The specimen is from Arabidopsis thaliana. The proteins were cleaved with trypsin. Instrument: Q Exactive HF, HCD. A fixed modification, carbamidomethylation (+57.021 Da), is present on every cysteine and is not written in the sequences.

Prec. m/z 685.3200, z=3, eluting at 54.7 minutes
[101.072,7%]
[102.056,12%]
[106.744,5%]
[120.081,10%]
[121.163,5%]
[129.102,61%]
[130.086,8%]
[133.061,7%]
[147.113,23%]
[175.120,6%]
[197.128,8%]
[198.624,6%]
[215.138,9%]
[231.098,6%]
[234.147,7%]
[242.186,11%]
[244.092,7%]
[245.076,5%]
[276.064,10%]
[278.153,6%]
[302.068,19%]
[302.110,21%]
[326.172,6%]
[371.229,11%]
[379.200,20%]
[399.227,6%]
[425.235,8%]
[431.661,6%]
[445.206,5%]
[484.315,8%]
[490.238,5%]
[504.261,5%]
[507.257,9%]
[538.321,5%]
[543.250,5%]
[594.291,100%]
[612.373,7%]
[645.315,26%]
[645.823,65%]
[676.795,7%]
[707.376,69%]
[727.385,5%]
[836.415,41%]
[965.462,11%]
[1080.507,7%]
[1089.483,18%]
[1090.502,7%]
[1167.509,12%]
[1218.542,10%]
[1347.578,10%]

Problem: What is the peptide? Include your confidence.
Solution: LKELQDCSDEEISQTMK, probability 99%

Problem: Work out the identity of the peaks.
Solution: 101.072 imm. Q; 102.056 imm. E; 129.102 y1-H2O; 130.086 y1-NH3; 147.113 y1; 234.147 b4-NH3++; 242.186 b2; 244.092 internal QD; 245.076 internal DE; 276.064 internal DC; 278.153 y2; 371.229 b3; 379.200 y3; 484.315 b4; 490.238 y4-NH3; 507.257 y4; 594.291 y5; 612.373 b5; 707.376 y6; 727.385 b6; 836.415 y7; 965.462 y8; 1080.507 y9; 1089.483 b9; 1167.509 y10; 1218.542 b10; 1347.578 b11

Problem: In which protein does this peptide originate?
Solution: Fatty acyl-CoA reductase 1 (FAR1, Q39152), residues 203 to 219; it is shared, with other genes numbering 3.